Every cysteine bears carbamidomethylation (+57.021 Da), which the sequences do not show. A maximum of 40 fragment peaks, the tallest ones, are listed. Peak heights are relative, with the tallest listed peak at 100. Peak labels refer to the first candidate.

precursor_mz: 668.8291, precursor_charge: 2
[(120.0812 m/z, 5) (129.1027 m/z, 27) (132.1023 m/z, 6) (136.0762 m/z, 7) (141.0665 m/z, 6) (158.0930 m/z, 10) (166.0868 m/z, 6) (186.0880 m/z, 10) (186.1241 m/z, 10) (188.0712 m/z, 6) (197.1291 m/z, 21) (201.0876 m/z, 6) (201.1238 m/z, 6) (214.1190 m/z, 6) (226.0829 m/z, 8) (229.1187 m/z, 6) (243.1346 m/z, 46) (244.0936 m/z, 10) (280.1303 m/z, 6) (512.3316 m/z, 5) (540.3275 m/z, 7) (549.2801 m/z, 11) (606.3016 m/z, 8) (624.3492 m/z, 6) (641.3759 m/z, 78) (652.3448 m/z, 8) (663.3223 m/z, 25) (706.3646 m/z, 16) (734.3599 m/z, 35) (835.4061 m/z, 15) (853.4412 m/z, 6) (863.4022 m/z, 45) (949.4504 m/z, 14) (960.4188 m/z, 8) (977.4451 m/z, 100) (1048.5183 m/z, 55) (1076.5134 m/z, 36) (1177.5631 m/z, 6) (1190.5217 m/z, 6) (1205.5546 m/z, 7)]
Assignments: y1 = 132.1023, b4 = 549.2801, b5 = 606.3016, b6 = 663.3223, b7 = 734.3599, b8 = 863.4022, b9 = 977.4451, b10 = 1076.5134, b11 = 1205.5546, y2-H2O = 243.1346, b9-NH3 = 960.4188, a7 = 706.3646, a8 = 835.4061, a9 = 949.4504, a10 = 1048.5183, a11 = 1177.5631, QG-CO internal = 158.0930, QG internal = 186.0880, NV-CO internal = 186.1241, AE internal = 201.0876, VE-CO internal = 201.1238, NV internal = 214.1190, EN-H2O internal = 226.0829, VE internal = 229.1187, EN internal = 244.0936, immonium Y = 136.0762
Hits:
1. RYTQGGAENVEL | very high, 99%
PTMs: none | Calculated mass: 1335.6419 Da | Precursor mass error: +1.3 ppm | Backbone bonds with an ion: 8 of 11 | Protein match: ER membrane protein complex subunit 2 (emc-2, O76630) | Position in protein: 198-209 | Organism: Caenorhabditis elegans | Order taken from the database: R1-Q4

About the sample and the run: Sample from Caenorhabditis elegans. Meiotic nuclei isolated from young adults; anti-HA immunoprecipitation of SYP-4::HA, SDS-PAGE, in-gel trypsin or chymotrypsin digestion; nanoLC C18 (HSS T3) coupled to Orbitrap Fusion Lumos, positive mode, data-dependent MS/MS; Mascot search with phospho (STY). Enzymatic digestion was performed using chymotrypsin.